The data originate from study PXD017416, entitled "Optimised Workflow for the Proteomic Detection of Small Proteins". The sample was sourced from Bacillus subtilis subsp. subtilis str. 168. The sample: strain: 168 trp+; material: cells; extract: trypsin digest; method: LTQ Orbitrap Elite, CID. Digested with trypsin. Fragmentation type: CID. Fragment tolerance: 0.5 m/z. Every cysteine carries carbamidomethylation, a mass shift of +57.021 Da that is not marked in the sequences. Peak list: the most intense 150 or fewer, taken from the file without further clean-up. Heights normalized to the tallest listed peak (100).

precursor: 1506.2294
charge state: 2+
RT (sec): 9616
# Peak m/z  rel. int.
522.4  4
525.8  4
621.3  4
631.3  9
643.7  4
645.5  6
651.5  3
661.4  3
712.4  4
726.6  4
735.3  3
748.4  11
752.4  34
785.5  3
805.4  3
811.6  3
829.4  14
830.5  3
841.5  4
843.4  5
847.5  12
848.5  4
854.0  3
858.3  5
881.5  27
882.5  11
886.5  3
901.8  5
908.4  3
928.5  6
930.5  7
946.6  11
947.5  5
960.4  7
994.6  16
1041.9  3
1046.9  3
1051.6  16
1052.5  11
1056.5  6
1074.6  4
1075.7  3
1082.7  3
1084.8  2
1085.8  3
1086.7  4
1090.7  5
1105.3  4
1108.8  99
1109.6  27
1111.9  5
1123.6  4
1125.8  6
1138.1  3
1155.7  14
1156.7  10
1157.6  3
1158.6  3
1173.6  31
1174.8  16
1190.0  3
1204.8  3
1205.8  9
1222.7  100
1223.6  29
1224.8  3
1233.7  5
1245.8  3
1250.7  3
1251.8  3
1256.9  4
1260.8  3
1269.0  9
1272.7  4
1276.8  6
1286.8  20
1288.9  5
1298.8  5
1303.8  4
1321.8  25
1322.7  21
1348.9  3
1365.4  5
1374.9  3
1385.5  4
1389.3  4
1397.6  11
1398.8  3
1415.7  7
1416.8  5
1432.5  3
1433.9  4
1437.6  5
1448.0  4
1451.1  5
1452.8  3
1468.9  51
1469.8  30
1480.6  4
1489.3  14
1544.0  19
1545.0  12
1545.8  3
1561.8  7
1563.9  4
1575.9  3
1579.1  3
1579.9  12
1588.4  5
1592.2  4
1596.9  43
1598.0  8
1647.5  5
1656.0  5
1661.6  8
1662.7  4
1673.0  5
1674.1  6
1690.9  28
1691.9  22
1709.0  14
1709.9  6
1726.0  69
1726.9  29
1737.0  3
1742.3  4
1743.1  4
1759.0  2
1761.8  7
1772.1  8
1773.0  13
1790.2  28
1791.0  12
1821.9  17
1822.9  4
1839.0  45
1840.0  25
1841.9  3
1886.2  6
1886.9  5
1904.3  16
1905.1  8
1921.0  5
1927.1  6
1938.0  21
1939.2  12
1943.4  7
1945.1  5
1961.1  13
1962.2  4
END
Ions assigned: y4 522.4, y5 +E 651.5, y6 +T 752.4, y7 +E 881.5, y8 +L 994.6, y9 +G 1051.6, y10 +G 1108.8, y11 +N 1222.7, y12 +V 1321.8, y13 +F 1468.9, y14 +Q 1596.9, y15 +E 1726.0, y16 +I 1839.0, y17 +V 1938.0, b7 748.4, b8 +V 847.5, b9 +V 946.6, b10 +Q 1074.6, b11 +V 1173.6, b12 +I 1286.8, b13 +E 1415.7, b14 +Q 1544.0, b15 +F 1690.9, b16 +V 1790.2, b17 +N 1904.3, b18 +G 1961.1, y10-H2O 1090.7, y11-H2O 1204.8, y11-NH3 1205.8, y12-H2O 1303.8, y14-NH3 1579.9, y15-NH3 1709.0, y17-NH3 1921.0, b6-H2O 631.3, b8-H2O 829.4, b9-H2O 928.5, b10-H2O 1056.5, b11-H2O 1155.7, b12-H2O 1269.0, b15-H2O 1673.0, b16-H2O 1772.1, b16-NH3 1773.0, b8-H2O isotope 830.5, b8 isotope 848.5, y7 isotope 882.5, b9 isotope 947.5, y9 isotope 1052.5, y10 isotope 1109.6, b11 isotope 1174.8, y11 isotope 1223.6, y12 isotope 1322.7, b13 isotope 1416.8, y13 isotope 1469.8, b14 isotope 1545.0, y14 isotope 1598.0, b15 isotope 1691.9, y15-NH3 isotope 1709.9, y15 isotope 1726.9, b16 isotope 1791.0, y16 isotope 1840.0, b17 isotope 1905.1, y17 isotope 1939.2, b18 isotope 1962.2
Peptide: SDTDTEVVVQVIEQFVNGGLETEEAFR
Chance of being right: 99%
Runners-up: none close
Modified residues: none
Formula: C130H203N33O49
Calculated monoisotopic mass: 3010.4407 Da
Matched intensity: 75%
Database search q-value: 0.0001
Species: Bacillus subtilis